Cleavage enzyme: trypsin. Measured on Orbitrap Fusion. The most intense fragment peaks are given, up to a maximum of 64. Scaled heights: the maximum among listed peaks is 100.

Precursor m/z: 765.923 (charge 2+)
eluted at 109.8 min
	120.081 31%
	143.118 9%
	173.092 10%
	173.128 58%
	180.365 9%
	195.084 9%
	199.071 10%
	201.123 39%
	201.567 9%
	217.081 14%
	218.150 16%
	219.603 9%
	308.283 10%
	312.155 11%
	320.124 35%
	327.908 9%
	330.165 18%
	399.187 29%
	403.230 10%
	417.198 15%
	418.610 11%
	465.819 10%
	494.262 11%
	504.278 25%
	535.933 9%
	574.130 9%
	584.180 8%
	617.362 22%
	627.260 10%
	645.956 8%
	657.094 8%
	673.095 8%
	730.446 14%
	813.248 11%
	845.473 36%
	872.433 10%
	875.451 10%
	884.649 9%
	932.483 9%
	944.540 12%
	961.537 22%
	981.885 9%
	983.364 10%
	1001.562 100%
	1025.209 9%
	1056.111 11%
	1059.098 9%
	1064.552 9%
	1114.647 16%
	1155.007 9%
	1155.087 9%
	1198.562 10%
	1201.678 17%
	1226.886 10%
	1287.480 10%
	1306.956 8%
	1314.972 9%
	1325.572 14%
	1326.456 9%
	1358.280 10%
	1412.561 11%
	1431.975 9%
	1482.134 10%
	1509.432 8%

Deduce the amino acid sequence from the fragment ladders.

Precursor neutral mass is 1529.831 Da (m/z 765.923, charge state 2+).

y series, reading in from the C-terminus, initial value water plus a proton (19.018):
y2 218.150: +199.132 = perhaps A + K (order unknown)
y4 403.230: +185.080 = perhaps A + N, or G + Q (order unknown)
y5 504.278: +101.048 = T
y6 617.362: +113.084 = L/I
y7 730.446: +113.084 = L/I
y8 845.473: +115.027 = D
y9 944.540: +99.067 = V
y10 1001.562: +57.022 = G
y11 1114.647: +113.085 = L/I
y12 1201.678: +87.031 = S
Spacing between the final y ion and MH+: 329.16 = a gap that this step does not resolve

b ladder (N-terminus first), start = proton (1.007):
b2 201.123: +200.116 = perhaps L/I + S, or T + V (order unknown)
b3 330.165: +129.042 = E
b4 417.198: +87.033 = S

Reading, N- to C-terminus: [gap 200.116]ESLGVDLLT[gap 185.080][gap 199.132] (unresolved stretches are given as masses). Each L may be isoleucine.

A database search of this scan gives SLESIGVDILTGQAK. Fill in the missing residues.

SL weighs 200.116, for the gap of 200.116.
GQ weighs 185.080, for the gap of 185.080.
AK weighs 199.132, for the gap of 199.132.
Its calculated mass is 1529.830 Da, and the precursor gives 1529.831.

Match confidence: 99%
Fragment annotation: a(2) = 173.128; int ES-H2O = 199.071; b(2) = 201.123; int ES = 217.081; y(2) = 218.150; b(3)-H2O = 312.155; b(3) = 330.165; b(4)-H2O = 399.187; y(4) = 403.230; b(4) = 417.198; y(5) = 504.278; y(6) = 617.362; y(7) = 730.446; y(8) = 845.473; y(9) = 944.540; y(10) = 1001.562; y(11) = 1114.647; y(12) = 1201.678